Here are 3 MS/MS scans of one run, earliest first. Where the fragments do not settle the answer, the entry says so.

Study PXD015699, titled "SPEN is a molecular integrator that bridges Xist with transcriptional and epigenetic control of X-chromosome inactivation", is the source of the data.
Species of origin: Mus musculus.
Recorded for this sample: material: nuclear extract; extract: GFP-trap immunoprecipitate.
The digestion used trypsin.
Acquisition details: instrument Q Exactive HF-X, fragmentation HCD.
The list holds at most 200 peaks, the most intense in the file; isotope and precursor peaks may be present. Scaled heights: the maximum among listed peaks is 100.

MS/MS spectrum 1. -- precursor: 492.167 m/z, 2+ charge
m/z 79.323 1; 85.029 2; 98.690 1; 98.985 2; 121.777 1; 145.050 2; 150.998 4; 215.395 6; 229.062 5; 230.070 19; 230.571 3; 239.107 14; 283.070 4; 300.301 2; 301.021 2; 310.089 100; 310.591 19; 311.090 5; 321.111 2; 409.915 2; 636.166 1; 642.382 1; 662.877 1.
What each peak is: no assignments
Putative peptide: none found

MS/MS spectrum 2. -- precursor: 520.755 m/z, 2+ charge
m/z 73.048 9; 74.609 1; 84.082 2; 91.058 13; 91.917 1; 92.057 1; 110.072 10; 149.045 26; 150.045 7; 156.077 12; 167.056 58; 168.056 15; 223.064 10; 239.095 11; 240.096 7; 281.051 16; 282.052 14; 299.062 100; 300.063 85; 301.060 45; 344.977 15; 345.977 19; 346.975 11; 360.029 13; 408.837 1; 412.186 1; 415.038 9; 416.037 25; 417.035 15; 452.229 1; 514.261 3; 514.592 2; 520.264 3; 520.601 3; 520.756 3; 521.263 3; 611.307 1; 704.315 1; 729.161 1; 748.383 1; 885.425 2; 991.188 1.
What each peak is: no assignments
Putative peptide: unassigned

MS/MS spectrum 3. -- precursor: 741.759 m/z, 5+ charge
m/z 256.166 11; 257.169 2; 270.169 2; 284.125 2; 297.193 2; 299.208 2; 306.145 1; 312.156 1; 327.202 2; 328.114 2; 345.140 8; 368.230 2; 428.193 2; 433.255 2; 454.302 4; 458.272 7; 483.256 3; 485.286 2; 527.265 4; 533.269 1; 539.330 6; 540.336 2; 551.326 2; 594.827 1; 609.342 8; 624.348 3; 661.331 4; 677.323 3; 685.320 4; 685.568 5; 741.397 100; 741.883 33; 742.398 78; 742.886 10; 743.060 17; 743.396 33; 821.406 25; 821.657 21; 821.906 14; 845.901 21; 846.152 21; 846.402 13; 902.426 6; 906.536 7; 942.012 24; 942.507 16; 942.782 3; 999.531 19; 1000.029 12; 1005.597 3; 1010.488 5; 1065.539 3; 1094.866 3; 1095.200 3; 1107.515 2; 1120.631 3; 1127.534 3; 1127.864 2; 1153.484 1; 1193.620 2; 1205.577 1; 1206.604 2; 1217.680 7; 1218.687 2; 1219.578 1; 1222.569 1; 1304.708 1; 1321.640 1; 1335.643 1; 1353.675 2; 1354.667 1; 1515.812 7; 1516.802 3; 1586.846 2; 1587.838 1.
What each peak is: no assignments
Putative peptide: none found